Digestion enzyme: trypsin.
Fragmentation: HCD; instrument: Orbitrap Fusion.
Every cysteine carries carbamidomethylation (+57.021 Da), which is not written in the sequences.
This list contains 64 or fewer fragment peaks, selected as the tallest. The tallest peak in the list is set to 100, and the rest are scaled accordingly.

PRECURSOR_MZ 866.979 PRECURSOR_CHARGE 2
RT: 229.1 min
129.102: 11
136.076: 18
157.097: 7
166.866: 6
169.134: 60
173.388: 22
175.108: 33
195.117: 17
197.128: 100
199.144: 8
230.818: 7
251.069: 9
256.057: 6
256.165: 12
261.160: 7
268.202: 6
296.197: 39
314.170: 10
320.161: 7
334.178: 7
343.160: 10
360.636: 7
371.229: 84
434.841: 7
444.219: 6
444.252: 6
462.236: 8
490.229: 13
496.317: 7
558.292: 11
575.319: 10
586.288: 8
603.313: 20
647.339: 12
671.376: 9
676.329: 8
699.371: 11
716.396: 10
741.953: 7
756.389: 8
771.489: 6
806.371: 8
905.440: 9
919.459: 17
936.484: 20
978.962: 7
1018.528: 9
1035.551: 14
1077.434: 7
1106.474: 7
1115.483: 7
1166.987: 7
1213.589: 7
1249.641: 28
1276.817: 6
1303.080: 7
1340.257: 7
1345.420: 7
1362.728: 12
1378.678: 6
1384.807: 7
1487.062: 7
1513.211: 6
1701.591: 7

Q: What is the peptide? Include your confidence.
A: LFDNILGYVVDIPVVG, 99%

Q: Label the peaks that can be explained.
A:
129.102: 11 unknown
136.076: 18 imm Y
157.097: 7 y2-H2O
166.866: 6 unknown
169.134: 60 unknown
173.388: 22 unknown
175.108: 33 y2
195.117: 17 unknown
197.128: 100 unknown
199.144: 8 unknown
230.818: 7 unknown
251.069: 9 unknown
256.057: 6 unknown
256.165: 12 y3-H2O
261.160: 7 b2
268.202: 6 unknown
296.197: 39 internal PVV
314.170: 10 internal VVD
320.161: 7 internal GYV
334.178: 7 internal LGY
343.160: 10 internal DNI
360.636: 7 unknown
371.229: 84 y4
434.841: 7 unknown
444.219: 6 unknown
444.252: 6 unknown
462.236: 8 a4
490.229: 13 b4
496.317: 7 unknown
558.292: 11 unknown
575.319: 10 a5
586.288: 8 b5-NH3
603.313: 20 b5
647.339: 12 unknown
671.376: 9 unknown
676.329: 8 unknown
699.371: 11 b6-NH3
716.396: 10 b6
741.953: 7 unknown
756.389: 8 b7-NH3
771.489: 6 unknown
806.371: 8 unknown
905.440: 9 unknown
919.459: 17 b8-NH3
936.484: 20 b8
978.962: 7 unknown
1018.528: 9 b9-NH3
1035.551: 14 b9
1077.434: 7 unknown
1106.474: 7 unknown
1115.483: 7 unknown
1166.987: 7 unknown
1213.589: 7 unknown
1249.641: 28 b11
1276.817: 6 unknown
1303.080: 7 unknown
1340.257: 7 unknown
1345.420: 7 unknown
1362.728: 12 b12
1378.678: 6 unknown
1384.807: 7 unknown
1487.062: 7 unknown
1513.211: 6 unknown
1701.591: 7 unknown